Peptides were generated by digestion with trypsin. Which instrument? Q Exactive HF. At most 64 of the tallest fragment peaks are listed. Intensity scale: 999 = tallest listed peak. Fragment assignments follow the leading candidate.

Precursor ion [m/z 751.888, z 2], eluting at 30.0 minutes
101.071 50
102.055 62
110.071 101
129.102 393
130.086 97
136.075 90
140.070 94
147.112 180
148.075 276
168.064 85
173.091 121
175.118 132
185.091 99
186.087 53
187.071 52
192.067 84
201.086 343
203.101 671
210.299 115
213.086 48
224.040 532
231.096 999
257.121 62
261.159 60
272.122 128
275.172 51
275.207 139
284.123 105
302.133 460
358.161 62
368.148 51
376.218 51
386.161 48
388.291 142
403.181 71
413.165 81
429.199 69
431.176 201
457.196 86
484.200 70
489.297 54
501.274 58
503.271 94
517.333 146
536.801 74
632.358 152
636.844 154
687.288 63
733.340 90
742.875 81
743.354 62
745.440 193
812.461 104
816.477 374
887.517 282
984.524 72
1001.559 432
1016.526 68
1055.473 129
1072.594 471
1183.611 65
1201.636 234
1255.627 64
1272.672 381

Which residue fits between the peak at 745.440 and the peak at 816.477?
A difference of 71.037 is observed; it matches alanine (A), residue mass 71.037.

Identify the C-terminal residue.
Lysine, i.e. K.

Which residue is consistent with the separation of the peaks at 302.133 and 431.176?
Taking the difference yields 129.043, in agreement with glutamate (E), residue mass 129.043.

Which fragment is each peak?
imm E at 102.06, y1-H2O at 129.10, y1-NH3 at 130.09, y1 at 147.11, int(EA-CO) at 173.09, int(AN) at 186.09, int(EA) at 201.09, a2 at 203.10, b2-H2O at 213.09, b2 at 231.10, int(ANA) at 257.12, int(AEA) at 272.12, y2 at 275.21, b3-H2O at 284.12, b3 at 302.13, int(LDE) at 358.16, y3 at 388.29, a4 at 403.18, b4-H2O at 413.17, int(ALDE) at 429.20, b4 at 431.18, b5-H2O at 484.20, y4 at 517.33, y10²⁺ at 536.80, y5 at 632.36, y12²⁺ at 636.84, b7 at 687.29, p-H2O²⁺ at 742.88, y6 at 745.44, y7 at 816.48, y8 at 887.52, y9-NH3 at 984.52, y9 at 1001.56, y10 at 1072.59, y11 at 1201.64, y12 at 1272.67

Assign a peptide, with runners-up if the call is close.
* TEAEANAALDELKK (near certain)

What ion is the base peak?
It is b2 at m/z 231.096: the first 2 residues (TE), charge 1+.